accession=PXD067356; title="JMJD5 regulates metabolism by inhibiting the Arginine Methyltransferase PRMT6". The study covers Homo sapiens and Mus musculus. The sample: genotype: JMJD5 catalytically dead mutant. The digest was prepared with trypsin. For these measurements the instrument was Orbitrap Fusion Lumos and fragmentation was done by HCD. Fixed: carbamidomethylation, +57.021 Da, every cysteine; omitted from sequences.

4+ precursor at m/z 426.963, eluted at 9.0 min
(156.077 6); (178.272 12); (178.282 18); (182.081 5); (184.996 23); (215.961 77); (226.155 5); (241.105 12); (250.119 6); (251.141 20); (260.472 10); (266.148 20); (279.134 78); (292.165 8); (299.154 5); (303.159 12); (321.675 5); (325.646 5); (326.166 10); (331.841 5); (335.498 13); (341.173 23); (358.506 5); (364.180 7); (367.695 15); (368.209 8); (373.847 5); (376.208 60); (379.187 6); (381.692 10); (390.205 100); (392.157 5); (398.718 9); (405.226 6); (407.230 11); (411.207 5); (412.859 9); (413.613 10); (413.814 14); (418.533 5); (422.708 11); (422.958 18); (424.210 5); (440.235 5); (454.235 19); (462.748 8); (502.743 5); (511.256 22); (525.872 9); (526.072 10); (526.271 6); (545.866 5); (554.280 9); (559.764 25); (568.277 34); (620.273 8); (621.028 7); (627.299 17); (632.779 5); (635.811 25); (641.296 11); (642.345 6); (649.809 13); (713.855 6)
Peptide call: SQRRGGHQNNYKPY
Confidence: 0.99
PTMs: none | Chemical formula: C72H109N27O22 | Calculated mass: 1703.8240 Da | Bonds covered: 8 of 13 | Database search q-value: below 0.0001 | Order taken from the database: S1-G6
Assigned peaks: 182.081 (y1), 226.155 (internal KP), 260.472 (b7^3), 279.134 (y2), 292.165 (internal YK), 303.159 (b8^3), 321.675 (b6^2), 341.173 (b9^3), 379.187 (b10^3), 381.692 (b7-NH3^2), 390.205 (b7^2), 392.157 (internal NNY), 407.230 (y3), 422.708 (precursor-NH3^4), 422.958 (precursor-NH3^4+i), 454.235 (b8^2), 502.743 (b9-NH3^2), 511.256 (b9^2), 559.764 (b10-NH3^2), 568.277 (b10^2), 641.296 (b11-NH3^2), 642.345 (b6), 649.809 (b11^2), 713.855 (b12^2)